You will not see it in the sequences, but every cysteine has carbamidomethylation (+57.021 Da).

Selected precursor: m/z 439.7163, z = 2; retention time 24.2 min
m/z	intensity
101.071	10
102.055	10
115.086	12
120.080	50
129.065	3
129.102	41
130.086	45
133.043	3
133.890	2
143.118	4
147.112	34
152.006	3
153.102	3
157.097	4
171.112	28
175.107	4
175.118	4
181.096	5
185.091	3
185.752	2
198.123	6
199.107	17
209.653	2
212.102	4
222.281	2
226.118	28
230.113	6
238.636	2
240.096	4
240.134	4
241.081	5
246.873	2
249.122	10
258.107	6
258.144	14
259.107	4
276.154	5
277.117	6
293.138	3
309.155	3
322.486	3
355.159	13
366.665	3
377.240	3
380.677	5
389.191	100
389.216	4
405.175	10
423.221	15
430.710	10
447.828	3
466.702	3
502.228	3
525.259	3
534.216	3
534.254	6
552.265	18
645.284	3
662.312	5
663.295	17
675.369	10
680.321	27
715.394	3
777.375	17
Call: TPQEFEK
Chance of being right: 99%
Chemical formula: C39H59N9O14
Intensity explained: 84%
Backbone bonds with an ion: 6 of 6
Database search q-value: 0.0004
Neutral mass: 877.418 Da
Matched peaks: 389.191 y6++; 120.080 F immonium; 130.086 y1-NH3; 129.102 y1-H2O; 147.112 y1; 226.118 internal PQ; 171.112 a2; 680.321 y5; 552.265 y4; 199.107 b2; 777.375 y6; 663.295 y5-NH3; 423.221 y3; 258.144 y2-H2O; 355.159 internal PQE; 101.071 Q immonium; 430.710 p-H2O++; 102.055 E immonium; 405.175 internal QEF; 249.122 internal EF-CO; 258.107 internal QE; 534.254 y4-H2O; 230.113 internal QE-CO; 277.117 internal EF; 198.123 internal PQ-CO; 662.312 y5-H2O; 276.154 y2; 380.677 y6-NH3++; 181.096 b2-H2O; 240.096 internal QE-H2O; 259.107 internal EF-H2O; 502.228 internal PQEF; 534.216 internal QEFE; 309.155 b3-H2O

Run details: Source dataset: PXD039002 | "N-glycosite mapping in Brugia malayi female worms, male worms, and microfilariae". The sample originates from Brugia malayi. Conditions of this sample: material: whole worms; time: adult female; treatment: PNGase F deglycosylation in 18O water; extract: total tryptic peptides (no enrichment). The digestion used trypsin. Mass spectrometer Q Exactive, fragmentation HCD.